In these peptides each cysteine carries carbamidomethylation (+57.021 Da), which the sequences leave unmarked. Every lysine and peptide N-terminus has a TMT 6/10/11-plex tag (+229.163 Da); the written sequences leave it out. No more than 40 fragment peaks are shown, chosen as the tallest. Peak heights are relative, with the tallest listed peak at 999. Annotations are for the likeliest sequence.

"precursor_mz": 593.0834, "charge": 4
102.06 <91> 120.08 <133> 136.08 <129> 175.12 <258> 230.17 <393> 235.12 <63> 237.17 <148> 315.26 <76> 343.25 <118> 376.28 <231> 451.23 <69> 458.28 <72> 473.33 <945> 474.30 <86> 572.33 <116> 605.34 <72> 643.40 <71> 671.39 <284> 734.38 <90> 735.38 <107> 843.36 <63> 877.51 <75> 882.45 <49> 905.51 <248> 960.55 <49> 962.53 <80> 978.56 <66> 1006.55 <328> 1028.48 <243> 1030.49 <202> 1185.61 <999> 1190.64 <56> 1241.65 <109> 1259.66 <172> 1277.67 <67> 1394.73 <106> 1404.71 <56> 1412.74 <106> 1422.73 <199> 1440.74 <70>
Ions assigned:
376.28 y1 +K
473.33 y2 +P
237.17 y2^2
343.25 b1 +L
458.28 b2 +D
572.33 b3 +N
671.39 b4 +V
905.51 b6 +PH
1006.55 b7 +T
1190.64 b9 +PS
1277.67 b10 +S
1440.74 b11 +Y
1259.66 b10-H2O
1422.73 b11-H2O
315.26 a1
643.40 a4
877.51 a6
978.56 a7
1412.74 a11
235.12 PH internal
102.06 imm(E)
136.08 imm(Y)
230.17 cleaved tag
ID: LDNVPHTPSSYIETLPK (near certain, 99%)
Mods: only the fixed ones | Chemical formula: C102[13C]8H175N23[15N]2O32 | Theoretical neutral mass: 2368.3044 Da | Precursor mass error: +0.0 ppm | From protein: Nucleosome assembly protein 1-like 4 (NAP1L4, Q99733) | Protein positions: 45-61 | Neutral mass: 2368.304 Da

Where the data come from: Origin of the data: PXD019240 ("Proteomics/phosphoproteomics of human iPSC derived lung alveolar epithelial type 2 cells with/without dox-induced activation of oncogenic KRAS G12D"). Sample: Homo sapiens. Experimental condition: strain: iPSC line with NKX2-1 GFP and SFTPC tdTomato reporters; material: iPSC-derived alveolar epithelial type 2 cells; genotype: doxycycline-inducible KRAS G12D in AAVS1; extract: whole proteome; tmt mix: doxycycline vs vehicle. The protease here was trypsin. MS/MS acquired on Q Exactive HF-X. Fragments with a clear isotope pattern were recalculated as singly charged ions.